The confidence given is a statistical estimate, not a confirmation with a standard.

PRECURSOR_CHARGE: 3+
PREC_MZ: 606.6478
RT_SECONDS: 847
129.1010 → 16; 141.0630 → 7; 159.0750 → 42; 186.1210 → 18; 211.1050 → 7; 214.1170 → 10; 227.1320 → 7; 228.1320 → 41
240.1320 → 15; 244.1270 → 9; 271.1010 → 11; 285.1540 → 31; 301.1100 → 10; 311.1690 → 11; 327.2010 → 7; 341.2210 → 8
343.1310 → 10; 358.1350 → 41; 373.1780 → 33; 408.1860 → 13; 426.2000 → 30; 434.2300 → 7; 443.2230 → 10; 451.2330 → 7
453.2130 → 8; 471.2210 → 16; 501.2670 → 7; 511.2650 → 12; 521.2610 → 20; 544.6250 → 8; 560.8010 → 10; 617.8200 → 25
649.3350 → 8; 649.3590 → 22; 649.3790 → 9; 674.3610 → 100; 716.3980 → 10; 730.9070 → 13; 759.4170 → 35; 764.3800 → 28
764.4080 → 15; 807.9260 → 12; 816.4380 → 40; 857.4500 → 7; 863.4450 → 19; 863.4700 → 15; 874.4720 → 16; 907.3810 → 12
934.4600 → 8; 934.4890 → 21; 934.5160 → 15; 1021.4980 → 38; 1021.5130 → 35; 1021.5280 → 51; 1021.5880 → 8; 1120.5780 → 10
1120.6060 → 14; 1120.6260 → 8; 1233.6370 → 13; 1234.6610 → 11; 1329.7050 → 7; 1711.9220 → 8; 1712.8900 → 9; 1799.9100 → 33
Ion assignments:
ion	m/z
y4	434.2300
y5	521.2610
y6	649.3590
y7	764.3800
y8	863.4450
y9	934.4890
y10	1021.5130
y10^2	511.2650
y11	1120.5780
y11^2	560.8010
y12	1234.6610
y12^2	617.8200
y13^2	674.3610
y14^2	730.9070
y15^2	759.4170
y16^2	816.4380
y16^3	544.6250
b3	301.1100
b4	358.1350
b5	471.2210
b13^2	649.3350
y13-H2O	1329.7050
y16-NH3^2	807.9260
b5-H2O	453.2130
a2	159.0750
a5	443.2230
int. GK	186.1210
int. NV	214.1170
int. LN	228.1320
int. DK	244.1270
int. NGI	285.1540
int. LNV	327.2010
int. ILN	341.2210
int. SAVD	373.1780
Putative IDs:
1. DANGILNVSAVDKSTGKE: confident
Mods: none
Formula: C75H128N22O30
Precursor error: +2.7 ppm
Share of listed intensity explained: 63%
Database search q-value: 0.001
Source protein: Heat shock cognate 71 kDa protein (HSPA8, P11142)

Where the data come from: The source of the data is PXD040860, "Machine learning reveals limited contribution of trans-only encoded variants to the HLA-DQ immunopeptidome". Sample organism: Homo sapiens. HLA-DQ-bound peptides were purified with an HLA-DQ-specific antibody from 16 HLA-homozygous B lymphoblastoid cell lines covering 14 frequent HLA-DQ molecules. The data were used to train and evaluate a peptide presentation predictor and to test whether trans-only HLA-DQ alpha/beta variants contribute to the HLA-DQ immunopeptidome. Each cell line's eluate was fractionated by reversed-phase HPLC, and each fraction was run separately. Recorded for this sample: run type: fraction series; strain: IHW09060; material: HLA-homozygous B lymphoblastoid cells; medium: RPMI with 15% fetal bovine serum and sodium pyruvate; extract: HLA-DQ-bound peptides (SPVL3 antibody affinity eluate); fraction: RP-HPLC fraction 19. Peptides analyzed as is, no protease digest. Acquired on TripleTOF 5600.